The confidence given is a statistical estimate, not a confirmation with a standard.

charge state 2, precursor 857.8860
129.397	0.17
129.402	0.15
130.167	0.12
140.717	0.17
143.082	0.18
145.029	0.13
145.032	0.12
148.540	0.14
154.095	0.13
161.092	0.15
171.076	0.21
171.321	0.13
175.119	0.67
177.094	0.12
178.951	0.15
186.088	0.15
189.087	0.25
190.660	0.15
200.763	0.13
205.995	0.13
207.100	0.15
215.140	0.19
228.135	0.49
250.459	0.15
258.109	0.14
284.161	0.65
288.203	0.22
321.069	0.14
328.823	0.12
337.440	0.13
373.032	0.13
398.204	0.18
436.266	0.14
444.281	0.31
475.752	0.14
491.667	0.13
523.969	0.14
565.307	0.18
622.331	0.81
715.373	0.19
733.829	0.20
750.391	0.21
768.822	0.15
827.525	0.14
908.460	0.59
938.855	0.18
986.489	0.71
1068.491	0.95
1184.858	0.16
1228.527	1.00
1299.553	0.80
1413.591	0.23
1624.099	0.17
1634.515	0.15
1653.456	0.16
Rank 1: STINAC(+57.02)C(+57.02)GTQGYNIR
Reliability: secure
Monoisotopic mass: 1713.7563 Da; Precursor error: +0.7 ppm; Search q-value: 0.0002; Precursor neutral mass: 1713.757 Da
Ions assigned: {"161.092": "a2", "171.076": "b2-H2O", "175.119": "y1", "186.088": "int NA", "189.087": "b2", "215.140": "int TI", "228.135": "int IN", "284.161": "b3-H2O", "288.203": "y2", "321.069": "int C(+57.02)C(+57.02)", "398.204": "b4-H2O", "565.307": "y4", "622.331": "y5", "750.391": "y6", "908.460": "y8", "1068.491": "y9", "1228.527": "y10", "1299.553": "y11", "1413.591": "y12"}

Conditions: Digested with trypsin. MS used: Q Exactive.